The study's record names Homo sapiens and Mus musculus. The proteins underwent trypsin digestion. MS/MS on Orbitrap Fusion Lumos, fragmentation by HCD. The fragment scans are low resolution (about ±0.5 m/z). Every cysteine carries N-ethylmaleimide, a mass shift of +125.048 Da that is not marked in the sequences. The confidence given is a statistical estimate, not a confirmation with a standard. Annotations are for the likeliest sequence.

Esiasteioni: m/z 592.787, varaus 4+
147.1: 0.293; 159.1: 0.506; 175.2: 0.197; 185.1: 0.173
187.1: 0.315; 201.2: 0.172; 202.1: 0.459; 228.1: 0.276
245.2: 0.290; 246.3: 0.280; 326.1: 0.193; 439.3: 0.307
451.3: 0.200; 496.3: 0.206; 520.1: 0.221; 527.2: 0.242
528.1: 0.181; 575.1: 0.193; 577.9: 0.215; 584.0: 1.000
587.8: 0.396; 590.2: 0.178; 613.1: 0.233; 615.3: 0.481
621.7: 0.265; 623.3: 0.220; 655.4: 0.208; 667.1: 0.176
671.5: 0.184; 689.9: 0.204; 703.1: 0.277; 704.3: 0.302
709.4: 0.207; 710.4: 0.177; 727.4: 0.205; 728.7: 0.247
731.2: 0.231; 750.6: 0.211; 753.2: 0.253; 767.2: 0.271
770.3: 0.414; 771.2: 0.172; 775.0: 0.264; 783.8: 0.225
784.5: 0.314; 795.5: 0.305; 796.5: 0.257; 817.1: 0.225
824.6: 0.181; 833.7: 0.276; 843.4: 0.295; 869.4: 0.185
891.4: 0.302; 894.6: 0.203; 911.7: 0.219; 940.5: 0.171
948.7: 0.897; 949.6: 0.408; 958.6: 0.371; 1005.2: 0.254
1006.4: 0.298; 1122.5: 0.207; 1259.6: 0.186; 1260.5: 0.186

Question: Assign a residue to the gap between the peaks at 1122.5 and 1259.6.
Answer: Observed 137.1, residue mass 137.1, matched to histidine (H).

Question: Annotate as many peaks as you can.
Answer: y1 +K at 147.1, y5 at 704.3, y9 at 1122.5, y10 +H at 1259.6, y12^2+ +GH at 727.4, y13^2+ +L at 783.8, y14^2+ +V at 833.7, y16^2+ +DD at 948.7, y17^2+ +I at 1005.2, b2 +SA at 159.1, y11-18^2+ at 689.9, b3-18 at 228.1, b14^2+ or b7 at 703.1, y10 iso1 at 1260.5

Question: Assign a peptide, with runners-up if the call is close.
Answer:
  SASNIDDVLGHHTGFLDTCLK: 0.99

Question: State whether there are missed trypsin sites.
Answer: No missed cleavages.